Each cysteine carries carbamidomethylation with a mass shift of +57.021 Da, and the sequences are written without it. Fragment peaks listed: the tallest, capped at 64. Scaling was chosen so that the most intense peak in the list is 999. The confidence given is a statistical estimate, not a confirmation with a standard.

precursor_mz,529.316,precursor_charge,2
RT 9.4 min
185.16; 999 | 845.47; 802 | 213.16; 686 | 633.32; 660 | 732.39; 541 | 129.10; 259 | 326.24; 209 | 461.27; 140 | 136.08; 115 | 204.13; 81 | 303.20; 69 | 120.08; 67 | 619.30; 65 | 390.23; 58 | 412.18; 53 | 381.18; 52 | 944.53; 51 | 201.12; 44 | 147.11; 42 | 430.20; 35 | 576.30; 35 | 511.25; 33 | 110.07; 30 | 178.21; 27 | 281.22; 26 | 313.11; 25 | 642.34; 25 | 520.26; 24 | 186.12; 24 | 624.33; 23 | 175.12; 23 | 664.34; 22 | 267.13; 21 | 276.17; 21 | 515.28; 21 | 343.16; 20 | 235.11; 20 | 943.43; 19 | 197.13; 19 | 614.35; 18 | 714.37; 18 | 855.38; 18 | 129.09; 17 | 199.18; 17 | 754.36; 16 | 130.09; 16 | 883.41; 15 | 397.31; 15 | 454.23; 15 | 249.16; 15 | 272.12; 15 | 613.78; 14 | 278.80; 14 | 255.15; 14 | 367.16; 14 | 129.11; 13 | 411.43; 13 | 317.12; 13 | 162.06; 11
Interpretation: LVLVGDASVGK
Conf.: confident, 99%
Molecular formula: C47H84N12O15; Monoisotopic mass: 1056.6179 Da; Share of listed intensity explained: 82%; Bonds covered: 10 of 10; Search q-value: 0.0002; Neutral mass: 1056.617 Da
Assignments: {"y1-H2O": 129.10, "y1-NH3": 130.09, "y1": 147.11, "a2": 185.16, "y2-H2O": 186.12, "y2": 204.13, "b2": 213.16, "internal-VGD": 272.12, "y3": 303.20, "b3": 326.24, "internal-VGDA": 343.16, "y4": 390.23, "y5": 461.27, "y6": 576.30, "y7": 633.32, "y8-H2O": 714.37, "y8": 732.39, "y9": 845.47, "y10": 944.53}

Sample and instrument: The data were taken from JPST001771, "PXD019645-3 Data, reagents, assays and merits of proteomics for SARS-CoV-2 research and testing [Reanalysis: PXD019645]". Peptides were generated by digestion with trypsin. Acquisition was done on Orbitrap Fusion Lumos.